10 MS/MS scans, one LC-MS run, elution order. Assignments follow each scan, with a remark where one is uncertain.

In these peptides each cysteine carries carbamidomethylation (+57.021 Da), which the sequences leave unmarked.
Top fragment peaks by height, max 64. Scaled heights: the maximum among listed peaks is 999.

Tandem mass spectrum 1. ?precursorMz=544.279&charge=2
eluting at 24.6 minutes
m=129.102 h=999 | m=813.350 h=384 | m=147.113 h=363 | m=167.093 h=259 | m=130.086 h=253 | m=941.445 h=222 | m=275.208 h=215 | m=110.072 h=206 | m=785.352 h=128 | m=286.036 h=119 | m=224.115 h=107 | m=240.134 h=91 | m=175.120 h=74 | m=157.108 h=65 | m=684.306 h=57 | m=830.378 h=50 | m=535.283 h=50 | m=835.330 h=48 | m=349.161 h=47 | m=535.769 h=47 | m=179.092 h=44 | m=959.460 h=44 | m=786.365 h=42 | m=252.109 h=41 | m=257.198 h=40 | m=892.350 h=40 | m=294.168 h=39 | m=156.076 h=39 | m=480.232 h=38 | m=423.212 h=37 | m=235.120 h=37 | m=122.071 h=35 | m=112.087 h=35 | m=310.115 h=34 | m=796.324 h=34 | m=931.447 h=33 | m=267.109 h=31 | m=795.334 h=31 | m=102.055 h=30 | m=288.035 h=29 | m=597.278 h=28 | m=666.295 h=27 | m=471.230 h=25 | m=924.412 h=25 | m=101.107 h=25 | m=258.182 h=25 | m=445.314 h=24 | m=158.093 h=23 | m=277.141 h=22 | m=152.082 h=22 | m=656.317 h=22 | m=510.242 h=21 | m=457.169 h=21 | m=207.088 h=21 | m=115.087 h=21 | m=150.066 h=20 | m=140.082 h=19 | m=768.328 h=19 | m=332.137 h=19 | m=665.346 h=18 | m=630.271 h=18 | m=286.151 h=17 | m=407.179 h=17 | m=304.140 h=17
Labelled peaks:
ion	m/z
y1 +K	147.113
y2 +K	275.208
y6	665.346
y8 +HE	931.447
b2 +RH	294.168
b3 +E	423.212
b4 +S	510.242
b5 +S	597.278
b6 +S	684.306
b7 +E	813.350
b7(2+)	407.179
b8 +K	941.445
b8(2+)	471.230
y1-H2O	129.102
y1-NH3	130.086
y2-H2O	257.198
y2-NH3	258.182
b2-NH3	277.141
b6-H2O	666.295
b7-H2O	795.334
b7-NH3	796.324
b8-NH3	924.412
a6	656.317
a7	785.352
prec-NH3(2+)	535.769
int(HE)	267.109
immonium K	101.107
immonium E	102.055
immonium H	110.072
immonium R-NH3	112.087
Match: RHESSSEKK (prob. 0.99)

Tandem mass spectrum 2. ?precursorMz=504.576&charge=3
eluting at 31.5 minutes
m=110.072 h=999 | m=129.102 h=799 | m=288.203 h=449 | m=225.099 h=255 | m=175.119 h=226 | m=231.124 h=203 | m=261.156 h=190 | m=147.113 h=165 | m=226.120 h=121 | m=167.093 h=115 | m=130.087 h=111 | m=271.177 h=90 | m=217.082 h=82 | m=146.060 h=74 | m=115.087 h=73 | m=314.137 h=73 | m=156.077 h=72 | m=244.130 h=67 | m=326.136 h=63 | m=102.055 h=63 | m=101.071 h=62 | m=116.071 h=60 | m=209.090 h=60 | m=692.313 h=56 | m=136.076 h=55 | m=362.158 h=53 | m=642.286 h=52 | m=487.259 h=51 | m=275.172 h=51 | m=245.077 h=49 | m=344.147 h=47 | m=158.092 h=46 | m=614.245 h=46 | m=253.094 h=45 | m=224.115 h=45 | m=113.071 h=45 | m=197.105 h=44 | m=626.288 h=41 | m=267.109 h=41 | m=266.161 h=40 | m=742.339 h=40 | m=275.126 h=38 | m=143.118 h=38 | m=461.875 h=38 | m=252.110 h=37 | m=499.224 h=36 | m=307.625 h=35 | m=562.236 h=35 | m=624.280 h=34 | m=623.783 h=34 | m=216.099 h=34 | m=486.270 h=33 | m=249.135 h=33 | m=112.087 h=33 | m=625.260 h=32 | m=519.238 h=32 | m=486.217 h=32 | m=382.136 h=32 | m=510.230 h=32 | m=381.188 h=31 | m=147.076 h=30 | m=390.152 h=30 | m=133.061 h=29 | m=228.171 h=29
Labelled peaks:
ion	m/z
y1 +K	147.113
y2 +N	261.156
y5 +HED	642.286
y10(2+)	623.783
y11(2+) +H	692.313
y11(3+)	461.875
b2 +KH	266.161
b6	742.339
b10(2+)	626.288
y1-H2O	129.102
y1-NH3	130.087
y2-NH3	244.130
y5-H2O	624.280
y5-NH3	625.260
b2-NH3	249.135
int(HSH-H2O)	344.147
int(HSH)	362.158
int(HDK)	381.188
int(HED)	382.136
int(HHD)	390.152
int(DKHE)	510.230
immonium E	102.055
immonium H	110.072
Match: KHSHHDKHEDNK (prob. 0.99)

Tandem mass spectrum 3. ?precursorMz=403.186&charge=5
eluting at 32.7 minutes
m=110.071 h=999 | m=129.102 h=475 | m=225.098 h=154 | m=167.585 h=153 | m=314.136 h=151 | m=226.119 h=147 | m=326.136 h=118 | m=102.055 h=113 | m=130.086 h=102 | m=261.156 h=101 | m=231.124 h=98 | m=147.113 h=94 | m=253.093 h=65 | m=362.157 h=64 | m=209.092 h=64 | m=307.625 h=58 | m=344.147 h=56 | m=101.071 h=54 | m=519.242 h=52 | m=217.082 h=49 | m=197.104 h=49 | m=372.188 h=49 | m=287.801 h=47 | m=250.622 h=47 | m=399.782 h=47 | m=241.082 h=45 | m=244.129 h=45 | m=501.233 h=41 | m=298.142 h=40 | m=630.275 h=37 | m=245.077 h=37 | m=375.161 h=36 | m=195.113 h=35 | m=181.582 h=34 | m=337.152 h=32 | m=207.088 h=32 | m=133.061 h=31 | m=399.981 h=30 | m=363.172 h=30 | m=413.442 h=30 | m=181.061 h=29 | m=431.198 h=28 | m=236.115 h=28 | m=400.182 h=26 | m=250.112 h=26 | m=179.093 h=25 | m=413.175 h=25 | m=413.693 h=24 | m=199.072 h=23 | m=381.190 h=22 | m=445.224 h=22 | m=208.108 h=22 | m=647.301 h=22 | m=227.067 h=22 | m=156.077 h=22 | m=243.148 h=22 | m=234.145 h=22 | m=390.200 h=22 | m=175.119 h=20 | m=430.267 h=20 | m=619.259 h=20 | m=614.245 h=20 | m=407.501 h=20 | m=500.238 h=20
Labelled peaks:
ion	m/z
y1 +K	147.113
y2 +N	261.156
y3 +E	390.200
y4 +E	519.242
y5 +Q	647.301
y7(2+) +NK	445.224
b2 +HS	225.098
b3 +H	362.157
b3(2+)	181.582
b4(2+) +H	250.112
b5 +D	614.245
b5(2+)	307.625
b9(3+)	375.161
b10(2+) +N	619.259
b10(3+)	413.175
y1-H2O	129.102
y1-NH3	130.086
y2-NH3	244.129
y3-H2O	372.188
y4-H2O	501.233
y5-NH3	630.275
b2-H2O	207.088
b3-H2O	344.147
b7-H2O(2+)	431.198
a2	197.104
prec-NH3(5+)	399.782
int(ED-CO)	217.082
int(ED-H2O)	227.067
int(ED)	245.077
int(HD)	253.093
int(HDK)	381.190
immonium Q	101.071
immonium E	102.055
immonium H	110.071
prec-NH3(5+)+i	399.981
prec-NH3(5+)+2i	400.182
Match: HSHHDKHEDNKQEENK (prob. 0.99)

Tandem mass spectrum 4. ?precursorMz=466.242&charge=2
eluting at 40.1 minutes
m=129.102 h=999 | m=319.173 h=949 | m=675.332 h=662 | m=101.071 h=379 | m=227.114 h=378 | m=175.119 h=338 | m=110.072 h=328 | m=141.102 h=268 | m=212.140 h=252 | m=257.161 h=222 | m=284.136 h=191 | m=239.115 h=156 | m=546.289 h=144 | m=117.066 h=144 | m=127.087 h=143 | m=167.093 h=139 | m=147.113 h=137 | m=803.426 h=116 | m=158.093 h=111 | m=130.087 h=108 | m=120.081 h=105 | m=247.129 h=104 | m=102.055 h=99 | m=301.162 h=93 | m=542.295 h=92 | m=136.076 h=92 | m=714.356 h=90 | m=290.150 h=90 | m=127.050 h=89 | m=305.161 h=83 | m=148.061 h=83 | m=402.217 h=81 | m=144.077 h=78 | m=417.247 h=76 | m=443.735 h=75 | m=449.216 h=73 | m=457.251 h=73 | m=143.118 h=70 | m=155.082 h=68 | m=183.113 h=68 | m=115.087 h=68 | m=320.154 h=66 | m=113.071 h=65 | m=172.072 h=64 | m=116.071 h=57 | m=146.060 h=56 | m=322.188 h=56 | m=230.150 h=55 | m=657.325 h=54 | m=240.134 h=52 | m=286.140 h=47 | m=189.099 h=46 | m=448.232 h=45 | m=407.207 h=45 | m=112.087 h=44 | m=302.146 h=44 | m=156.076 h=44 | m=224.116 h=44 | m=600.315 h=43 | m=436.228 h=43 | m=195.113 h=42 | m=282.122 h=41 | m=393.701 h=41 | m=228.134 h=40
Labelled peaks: none
Match: unassigned

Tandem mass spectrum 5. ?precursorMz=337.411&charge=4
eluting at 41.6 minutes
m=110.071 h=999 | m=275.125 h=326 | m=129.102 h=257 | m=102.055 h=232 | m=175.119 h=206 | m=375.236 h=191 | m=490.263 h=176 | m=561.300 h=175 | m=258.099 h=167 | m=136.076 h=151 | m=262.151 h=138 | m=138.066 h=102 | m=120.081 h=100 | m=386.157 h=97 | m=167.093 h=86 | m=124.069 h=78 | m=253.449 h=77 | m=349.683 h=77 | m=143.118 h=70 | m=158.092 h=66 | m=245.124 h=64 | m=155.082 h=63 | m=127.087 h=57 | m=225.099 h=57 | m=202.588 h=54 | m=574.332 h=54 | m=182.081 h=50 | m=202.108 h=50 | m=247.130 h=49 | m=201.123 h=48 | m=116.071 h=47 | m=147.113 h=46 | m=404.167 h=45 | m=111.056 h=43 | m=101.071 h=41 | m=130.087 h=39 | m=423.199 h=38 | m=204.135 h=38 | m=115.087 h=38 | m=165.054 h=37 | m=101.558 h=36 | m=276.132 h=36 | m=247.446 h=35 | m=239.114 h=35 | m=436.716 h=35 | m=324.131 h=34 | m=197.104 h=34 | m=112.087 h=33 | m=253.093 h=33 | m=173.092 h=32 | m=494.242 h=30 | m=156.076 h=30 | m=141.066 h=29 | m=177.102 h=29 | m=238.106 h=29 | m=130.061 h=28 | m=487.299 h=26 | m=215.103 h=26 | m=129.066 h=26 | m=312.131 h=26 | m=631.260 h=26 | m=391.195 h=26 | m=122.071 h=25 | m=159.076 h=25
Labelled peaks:
ion	m/z
y1 +R	175.119
y2 +S	262.151
y3 +I	375.236
y4 +D	490.263
y5 +A	561.300
y6(2+) +H	349.683
y8(2+) +SS	436.716
b2 +HH	275.125
b2(2+)	138.066
b3 +E	404.167
b3(2+)	202.588
b4(2+) +A	238.106
y1-NH3	158.092
y2-NH3	245.124
b3-H2O	386.157
b6-H2O	631.260
a2	247.130
int(AS-H2O)	141.066
int(AS)	159.076
int(SH-CO)	197.104
int(IS)	201.123
int(SH)	225.099
int(SSH)	312.131
int(HAD)	324.131
immonium E	102.055
immonium H	110.071
immonium R-NH3	112.087
Match: HHEASSHADISR (prob. 0.99)

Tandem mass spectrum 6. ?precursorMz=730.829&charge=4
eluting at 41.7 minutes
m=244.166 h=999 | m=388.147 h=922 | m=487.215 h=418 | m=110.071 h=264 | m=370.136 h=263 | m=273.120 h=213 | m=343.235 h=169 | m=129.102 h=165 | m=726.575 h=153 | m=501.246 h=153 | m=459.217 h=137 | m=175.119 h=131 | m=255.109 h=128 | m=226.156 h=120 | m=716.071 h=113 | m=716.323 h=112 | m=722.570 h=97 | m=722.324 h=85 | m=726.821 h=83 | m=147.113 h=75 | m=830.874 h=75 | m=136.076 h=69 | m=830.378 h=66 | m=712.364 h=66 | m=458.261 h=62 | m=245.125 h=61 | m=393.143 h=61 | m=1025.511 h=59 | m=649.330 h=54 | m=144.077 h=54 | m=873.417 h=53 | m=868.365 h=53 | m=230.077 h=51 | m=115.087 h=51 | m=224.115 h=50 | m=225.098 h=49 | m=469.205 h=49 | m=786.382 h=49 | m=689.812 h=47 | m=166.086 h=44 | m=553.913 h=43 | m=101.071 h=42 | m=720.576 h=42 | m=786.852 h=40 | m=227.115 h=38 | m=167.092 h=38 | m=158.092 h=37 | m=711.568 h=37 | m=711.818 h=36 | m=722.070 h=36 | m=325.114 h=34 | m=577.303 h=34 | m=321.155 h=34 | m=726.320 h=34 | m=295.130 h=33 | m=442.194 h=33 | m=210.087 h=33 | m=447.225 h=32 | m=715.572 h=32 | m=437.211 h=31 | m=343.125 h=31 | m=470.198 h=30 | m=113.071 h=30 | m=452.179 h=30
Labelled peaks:
ion	m/z
y1 +R	175.119
y4 +SQG	447.225
y4(2+)	224.115
y6 +TT	649.330
y7 +H	786.382
y8 +S	873.417
y8(2+)	437.211
y13(2+)	689.812
y15(2+) +GH	786.852
y16(2+) +S	830.378
y16(3+)	553.913
b3 +QGS	273.120
b13(3+)	469.205
b3-H2O	255.109
b9-NH3(2+)	487.215
a1	101.071
a2	158.092
a3	245.125
prec-H2O(4+)	726.320
prec-NH3(4+)	726.575
immonium H	110.071
prec-NH3(4+)+i	726.821
y16(2+)+i	830.874
Match: QGSHHEQSVDRSGHSGSHHSHTTSQGR (prob. 0.90)

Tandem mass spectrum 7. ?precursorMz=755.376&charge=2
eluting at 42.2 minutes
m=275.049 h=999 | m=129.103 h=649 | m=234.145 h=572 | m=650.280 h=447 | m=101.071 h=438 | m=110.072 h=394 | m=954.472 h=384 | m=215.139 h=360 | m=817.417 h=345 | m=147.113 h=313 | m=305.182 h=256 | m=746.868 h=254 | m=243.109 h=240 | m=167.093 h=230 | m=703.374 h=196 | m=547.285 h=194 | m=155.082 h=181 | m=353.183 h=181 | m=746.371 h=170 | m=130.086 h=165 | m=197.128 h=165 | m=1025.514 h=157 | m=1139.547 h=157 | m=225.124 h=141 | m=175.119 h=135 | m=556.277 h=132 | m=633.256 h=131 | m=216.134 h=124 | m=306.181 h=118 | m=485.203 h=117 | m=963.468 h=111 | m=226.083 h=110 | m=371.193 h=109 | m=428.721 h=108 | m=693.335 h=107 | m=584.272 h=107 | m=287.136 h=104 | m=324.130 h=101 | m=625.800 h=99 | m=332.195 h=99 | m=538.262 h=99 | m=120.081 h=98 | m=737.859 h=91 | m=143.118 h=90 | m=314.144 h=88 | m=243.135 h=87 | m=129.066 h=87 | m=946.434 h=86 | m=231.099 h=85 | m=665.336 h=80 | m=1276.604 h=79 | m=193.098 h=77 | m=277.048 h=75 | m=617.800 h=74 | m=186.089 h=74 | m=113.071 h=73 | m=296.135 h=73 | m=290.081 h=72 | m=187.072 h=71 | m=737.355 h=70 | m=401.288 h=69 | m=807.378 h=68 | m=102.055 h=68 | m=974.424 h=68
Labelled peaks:
ion	m/z
y1 +K	147.113
y2 +S	234.145
y3 +A	305.182
y5 +NQ	547.285
y7 +GV	703.374
y8 +N	817.417
y9 +H	954.472
y10 +A	1025.514
y11 +N	1139.547
b2 +EL	243.135
b3 +Q	371.193
b5 +NA	556.277
b6 +H	693.335
b7 +N	807.378
b9 +GV	963.468
b12 +NQA	1276.604
y1-H2O	129.103
y1-NH3	130.086
y2-H2O	216.134
y12-NH3(2+)	625.800
b2-H2O	225.124
b3-H2O	353.183
b5-H2O	538.262
b9-NH3	946.434
a1	102.055
a2	215.139
a6	665.336
prec-H2O(2+)	746.371
prec-NH3(2+)	746.868
int(NA)	186.089
int(QN)	243.109
int(QAS)	287.136
int(QNA)	314.144
immonium Q	101.071
immonium H	110.072
Match: ELQNAHNGVNQASK (prob. 0.99)

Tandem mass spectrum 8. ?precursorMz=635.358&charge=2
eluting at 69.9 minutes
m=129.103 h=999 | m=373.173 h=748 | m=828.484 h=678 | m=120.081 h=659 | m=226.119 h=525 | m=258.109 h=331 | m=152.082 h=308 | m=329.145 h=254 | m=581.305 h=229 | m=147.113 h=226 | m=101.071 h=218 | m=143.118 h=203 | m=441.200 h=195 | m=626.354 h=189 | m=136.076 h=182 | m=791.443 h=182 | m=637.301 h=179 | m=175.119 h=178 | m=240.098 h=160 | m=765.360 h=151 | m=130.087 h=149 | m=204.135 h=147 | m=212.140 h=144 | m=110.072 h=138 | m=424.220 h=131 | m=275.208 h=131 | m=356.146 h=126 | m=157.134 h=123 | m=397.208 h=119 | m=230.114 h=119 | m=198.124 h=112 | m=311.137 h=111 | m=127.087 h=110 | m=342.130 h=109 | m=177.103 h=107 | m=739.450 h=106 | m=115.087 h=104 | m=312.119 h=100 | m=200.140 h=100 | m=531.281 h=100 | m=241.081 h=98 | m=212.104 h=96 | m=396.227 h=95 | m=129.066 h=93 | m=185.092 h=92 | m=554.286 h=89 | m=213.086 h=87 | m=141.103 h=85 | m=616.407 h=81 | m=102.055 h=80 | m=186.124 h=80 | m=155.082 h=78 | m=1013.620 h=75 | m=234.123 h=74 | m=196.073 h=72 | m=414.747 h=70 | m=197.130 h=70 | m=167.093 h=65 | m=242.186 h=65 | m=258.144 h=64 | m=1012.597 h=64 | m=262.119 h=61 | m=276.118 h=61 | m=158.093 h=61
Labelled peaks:
ion	m/z
y1 +K	147.113
y2 +K	275.208
y5 +EVI	616.407
y7 +PD	828.484
y7(2+)	414.747
y9 +AI	1012.597
b2 +QE	258.109
b3 +A	329.145
y1-H2O	129.103
y1-NH3	130.087
b2-H2O	240.098
b2-NH3	241.081
b3-H2O	311.137
b3-NH3	312.119
b4-H2O	424.220
a1	101.071
a2	230.114
prec-H2O(2+)	626.354
int(PDE)	342.130
int(AIPD)	397.208
int(PDEV)	441.200
int(PDEVI)	554.286
immonium E	102.055
Match: QEAIPDEVIKK (prob. 0.99)

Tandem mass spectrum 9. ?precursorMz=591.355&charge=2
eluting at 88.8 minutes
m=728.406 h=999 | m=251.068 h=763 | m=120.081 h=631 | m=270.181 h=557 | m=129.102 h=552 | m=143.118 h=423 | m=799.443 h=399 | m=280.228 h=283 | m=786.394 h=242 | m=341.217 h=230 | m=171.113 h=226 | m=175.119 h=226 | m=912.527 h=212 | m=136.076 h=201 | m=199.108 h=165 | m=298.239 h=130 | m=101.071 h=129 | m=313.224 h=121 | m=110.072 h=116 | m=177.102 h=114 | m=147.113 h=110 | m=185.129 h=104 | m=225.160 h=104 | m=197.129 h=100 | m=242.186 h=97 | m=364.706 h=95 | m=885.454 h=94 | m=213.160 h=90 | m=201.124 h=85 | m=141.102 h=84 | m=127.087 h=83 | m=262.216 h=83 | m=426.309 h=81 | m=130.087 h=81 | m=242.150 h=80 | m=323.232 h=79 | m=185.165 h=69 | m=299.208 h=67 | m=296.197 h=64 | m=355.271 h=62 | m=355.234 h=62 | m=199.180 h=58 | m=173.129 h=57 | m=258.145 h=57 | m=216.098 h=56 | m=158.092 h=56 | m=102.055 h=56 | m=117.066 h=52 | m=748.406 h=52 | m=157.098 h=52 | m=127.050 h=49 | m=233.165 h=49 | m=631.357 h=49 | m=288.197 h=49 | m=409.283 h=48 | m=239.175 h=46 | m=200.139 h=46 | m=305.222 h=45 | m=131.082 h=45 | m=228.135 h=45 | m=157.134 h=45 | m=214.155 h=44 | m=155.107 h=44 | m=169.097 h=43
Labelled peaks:
ion	m/z
y1 +R	175.119
y5	631.357
y6 +P	728.406
y6(2+)	364.706
y7 +A	799.443
y8 +L	912.527
b2 +LG	171.113
b3 +V	270.181
y1-NH3	158.092
a2	143.118
a3	242.186
int(GVLA)	341.217
immonium Q	101.071
Match: LGVLAPSQLQR (prob. 0.99)

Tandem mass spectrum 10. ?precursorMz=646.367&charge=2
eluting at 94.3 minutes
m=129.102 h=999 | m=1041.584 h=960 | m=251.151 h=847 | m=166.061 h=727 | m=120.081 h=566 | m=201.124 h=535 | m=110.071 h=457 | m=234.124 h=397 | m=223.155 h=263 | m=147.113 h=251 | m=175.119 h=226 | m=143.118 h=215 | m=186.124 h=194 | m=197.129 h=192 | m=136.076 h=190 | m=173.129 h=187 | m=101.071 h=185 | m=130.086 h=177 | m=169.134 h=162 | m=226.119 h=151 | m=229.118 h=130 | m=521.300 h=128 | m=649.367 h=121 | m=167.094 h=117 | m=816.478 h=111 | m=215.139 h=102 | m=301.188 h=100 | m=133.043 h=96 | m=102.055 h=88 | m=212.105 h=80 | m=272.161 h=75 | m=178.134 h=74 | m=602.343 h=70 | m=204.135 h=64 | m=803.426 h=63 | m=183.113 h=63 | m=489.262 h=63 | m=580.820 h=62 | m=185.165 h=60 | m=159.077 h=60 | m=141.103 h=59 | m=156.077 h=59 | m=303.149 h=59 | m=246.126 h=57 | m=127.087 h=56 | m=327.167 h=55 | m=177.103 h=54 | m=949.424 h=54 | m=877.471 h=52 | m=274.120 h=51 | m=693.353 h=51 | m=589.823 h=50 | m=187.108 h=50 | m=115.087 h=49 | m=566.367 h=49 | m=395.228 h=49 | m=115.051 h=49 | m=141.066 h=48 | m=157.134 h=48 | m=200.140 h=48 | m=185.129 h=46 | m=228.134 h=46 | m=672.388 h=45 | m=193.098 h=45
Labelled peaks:
ion	m/z
y1 +R	175.119
y4 +AGW	489.262
y5 +I	602.343
y7 +TI	816.478
y9 +PQ	1041.584
y9(2+)	521.300
y10(2+) +H	589.823
b2 +IH	251.151
y10-H2O(2+)	580.820
b6-H2O	672.388
a2	223.155
int(PQT)	327.167
immonium Q	101.071
immonium H	110.071
Match: IHPQTIIAGWR (prob. 0.80)

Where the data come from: The sample was taken from Homo sapiens. Protein digestion was performed with trypsin. Acquired on Q Exactive with HCD.